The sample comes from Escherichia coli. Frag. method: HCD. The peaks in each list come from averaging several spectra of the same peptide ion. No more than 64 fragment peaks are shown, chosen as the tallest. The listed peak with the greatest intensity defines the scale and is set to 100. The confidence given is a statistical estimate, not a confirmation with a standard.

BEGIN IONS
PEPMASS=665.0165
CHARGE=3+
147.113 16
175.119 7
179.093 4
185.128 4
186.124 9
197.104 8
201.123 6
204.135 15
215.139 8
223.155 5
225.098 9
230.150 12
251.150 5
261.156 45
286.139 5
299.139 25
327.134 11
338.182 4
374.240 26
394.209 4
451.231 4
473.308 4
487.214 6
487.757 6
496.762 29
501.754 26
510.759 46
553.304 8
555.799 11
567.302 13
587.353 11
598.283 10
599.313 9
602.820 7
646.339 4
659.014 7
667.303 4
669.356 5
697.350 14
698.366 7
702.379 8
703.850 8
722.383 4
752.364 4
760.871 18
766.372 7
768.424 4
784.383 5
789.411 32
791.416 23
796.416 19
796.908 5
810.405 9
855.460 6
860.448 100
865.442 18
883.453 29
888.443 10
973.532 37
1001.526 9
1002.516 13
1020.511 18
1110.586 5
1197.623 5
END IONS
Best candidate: Q[-17.0265]ATKGEVVSHIASDNVLGGK
Estimated confidence: 99%
Alternative assignments: none close
Modified residues: cyclisation to pyroglutamate on Q1 | Cleavages seen: 16 of 19 | Source protein: Ribose import binding protein RbsB (rbsB, P02925) | Residues the ladder does not order: Q1-T3, G5-E6
Labelled peaks: y1 = 147.113, internal IA = 185.128, y2-H2O = 186.124, internal SH-CO = 197.104, y2 = 204.135, internal HI-CO = 223.155, internal SH = 225.098, internal TK = 230.150, internal HI = 251.150, y3 = 261.156, internal GEV = 286.139, internal SHI = 338.182, y4 = 374.240, b4-H2O = 394.209, b5-H2O = 451.231, y5 = 473.308, b10-H2O++ = 501.754, b10++ = 510.759, y11++ = 555.799, b11++ = 567.302, y6 = 587.353, b6 = 598.283, y12++ = 599.313, b12++ = 602.820, b13++ = 646.339, precursor-H2O+++ = 659.014, a7 = 669.356, b7 = 697.350, y7 = 702.379, b14++ = 703.850, b15-NH3++ = 752.364, b15++ = 760.871, a8 = 768.424, y8 = 789.411, y16++ = 791.416, b8 = 796.416, b16++ = 810.405, y17++ = 855.460, y9 = 860.448, b9-H2O = 865.442, b9 = 883.453, y10 = 973.532, b10 = 1020.511, y11 = 1110.586, y12 = 1197.623